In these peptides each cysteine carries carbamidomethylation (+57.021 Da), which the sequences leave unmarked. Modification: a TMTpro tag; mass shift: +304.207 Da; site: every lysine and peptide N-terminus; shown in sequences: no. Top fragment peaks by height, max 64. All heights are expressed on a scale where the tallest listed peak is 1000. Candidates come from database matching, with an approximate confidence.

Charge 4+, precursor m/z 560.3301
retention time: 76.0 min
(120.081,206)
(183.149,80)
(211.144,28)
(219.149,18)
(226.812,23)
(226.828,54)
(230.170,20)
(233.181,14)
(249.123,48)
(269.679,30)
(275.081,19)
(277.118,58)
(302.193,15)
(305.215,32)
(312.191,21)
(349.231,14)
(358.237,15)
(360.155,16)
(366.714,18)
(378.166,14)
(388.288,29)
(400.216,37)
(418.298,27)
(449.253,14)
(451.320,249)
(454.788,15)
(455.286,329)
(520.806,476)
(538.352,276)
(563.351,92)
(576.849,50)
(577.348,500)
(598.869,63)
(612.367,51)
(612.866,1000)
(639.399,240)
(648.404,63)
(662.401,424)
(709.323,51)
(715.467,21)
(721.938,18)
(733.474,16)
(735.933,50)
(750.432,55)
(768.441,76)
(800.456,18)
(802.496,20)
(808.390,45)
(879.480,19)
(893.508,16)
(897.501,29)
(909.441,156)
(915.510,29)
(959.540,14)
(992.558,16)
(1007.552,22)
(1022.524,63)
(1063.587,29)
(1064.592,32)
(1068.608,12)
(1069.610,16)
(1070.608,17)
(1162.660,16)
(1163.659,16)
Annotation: y1 = 451.320, y2 = 538.352, y2++ = 269.679, y3 = 639.399, y4 = 768.441, y5 = 915.510, b3++ = 455.286, b4++ = 520.806, b5++ = 577.348, b6++ = 612.866, b7++ = 662.401, b8++ = 735.933, b9++ = 800.456, y4-H2O = 750.432, y5-H2O = 897.501, y5-H2O++ = 449.253, int(FE-CO) = 249.123, int(FE) = 277.118, int(FET-H2O) = 360.155, int(FET) = 378.166, imm F = 120.081, cleaved tag = 305.215
Suggested sequence: GKDMIAVFETSK
Conf.: very strong, 99%
Modified residues: only the fixed ones
Molecular formula: C82[13C]21H171N17[15N]6O28S
Calculated monoisotopic mass: 2237.2911 Da
Bonds covered: 9 of 11
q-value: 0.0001
From protein: Peptidyl-prolyl cis-trans isomerase (ppiA, Q6MRB4)
Protein positions: 41-52
Protein's organism: Bdellovibrio bacteriovorus
Observed mass: 2237.291 Da

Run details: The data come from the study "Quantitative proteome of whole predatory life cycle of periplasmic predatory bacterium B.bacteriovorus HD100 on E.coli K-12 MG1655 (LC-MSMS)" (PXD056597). Taxonomy: Bdellovibrio bacteriovorus HD100. The sample: strain: HD100 and K-12 MG1655; material: cell pellet; genotype: wild type; medium: Ca/HEPES buffer. The proteins were cleaved with trypsin. The instrument in this experiment was Orbitrap Fusion Lumos.